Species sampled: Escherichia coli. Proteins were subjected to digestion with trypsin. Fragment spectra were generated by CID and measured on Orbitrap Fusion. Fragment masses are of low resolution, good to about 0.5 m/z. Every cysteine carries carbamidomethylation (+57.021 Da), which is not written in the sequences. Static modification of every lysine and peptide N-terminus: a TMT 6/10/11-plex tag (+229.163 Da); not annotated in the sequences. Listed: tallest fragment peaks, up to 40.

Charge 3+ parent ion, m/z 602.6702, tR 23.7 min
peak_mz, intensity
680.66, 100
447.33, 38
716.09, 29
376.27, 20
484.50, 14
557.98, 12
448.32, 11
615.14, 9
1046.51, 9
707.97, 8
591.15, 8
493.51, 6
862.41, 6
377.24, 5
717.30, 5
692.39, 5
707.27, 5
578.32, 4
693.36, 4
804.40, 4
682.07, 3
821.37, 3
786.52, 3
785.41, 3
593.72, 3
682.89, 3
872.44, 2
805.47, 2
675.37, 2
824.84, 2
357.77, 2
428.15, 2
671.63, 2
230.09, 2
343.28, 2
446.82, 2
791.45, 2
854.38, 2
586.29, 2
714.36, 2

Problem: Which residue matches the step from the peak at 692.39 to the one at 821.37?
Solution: Peak-to-peak difference 128.98; matches glutamate (E), residue mass 129.04.

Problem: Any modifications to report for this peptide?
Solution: None to report.

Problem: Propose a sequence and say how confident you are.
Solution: EQVQASLENMAK, 99%

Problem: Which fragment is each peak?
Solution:
m/z 680.66: b10(2+)
m/z 447.33: y2
m/z 716.09: b11(2+)
m/z 376.27: y1
m/z 484.50: b7-H2O(2+)
m/z 557.98: b8(2+)
m/z 448.32: y2 isotope
m/z 615.14: b9(2+)
m/z 493.51: b7(2+)
m/z 377.24: y1 isotope
m/z 692.39: y4
m/z 578.32: y3
m/z 804.40: y5-NH3
m/z 821.37: y5
m/z 785.41: b5
m/z 872.44: b6
m/z 805.47: y5-NH3 isotope
m/z 675.37: y4-NH3
m/z 586.29: b3
m/z 714.36: b4

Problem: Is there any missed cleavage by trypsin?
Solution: It has none.

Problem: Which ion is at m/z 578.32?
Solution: It is y3 at m/z 578.32: the last 3 residues (MAK), charge 1+.

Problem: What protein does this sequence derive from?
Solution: Malate synthase G (glcB, P37330), residues 654 to 665.